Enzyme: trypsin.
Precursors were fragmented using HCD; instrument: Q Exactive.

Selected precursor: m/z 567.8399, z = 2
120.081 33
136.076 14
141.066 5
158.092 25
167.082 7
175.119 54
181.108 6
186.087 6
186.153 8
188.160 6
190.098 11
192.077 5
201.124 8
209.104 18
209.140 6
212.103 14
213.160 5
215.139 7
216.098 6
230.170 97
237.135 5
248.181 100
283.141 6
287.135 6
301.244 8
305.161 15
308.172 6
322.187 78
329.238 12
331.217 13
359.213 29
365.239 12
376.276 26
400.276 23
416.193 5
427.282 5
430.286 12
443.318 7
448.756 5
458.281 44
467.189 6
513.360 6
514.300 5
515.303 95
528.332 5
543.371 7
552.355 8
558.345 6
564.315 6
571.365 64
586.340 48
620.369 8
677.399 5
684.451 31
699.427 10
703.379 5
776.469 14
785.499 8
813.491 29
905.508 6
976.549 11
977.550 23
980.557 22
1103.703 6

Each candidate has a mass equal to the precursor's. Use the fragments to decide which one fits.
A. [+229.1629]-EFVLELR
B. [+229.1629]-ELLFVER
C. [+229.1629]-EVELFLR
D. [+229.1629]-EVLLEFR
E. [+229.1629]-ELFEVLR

Best fit: D

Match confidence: 99%
Annotation: y_1 +R at 175.119, y_2 +F at 322.187, y_4 +LE at 564.315, y_5 +L at 677.399, y_6 +V at 776.469, b_1 +[+229.1629]-E at 359.213, b_2 +V at 458.281, b_3 +L at 571.365, b_4 +L at 684.451, b_5 +E at 813.491, y_1-NH3 at 158.092, y_2-NH3 at 305.161, a_1 at 331.217, a_2 at 430.286, a_3 at 543.371, a_5 at 785.499, immonium F at 120.081, intact tag at 230.170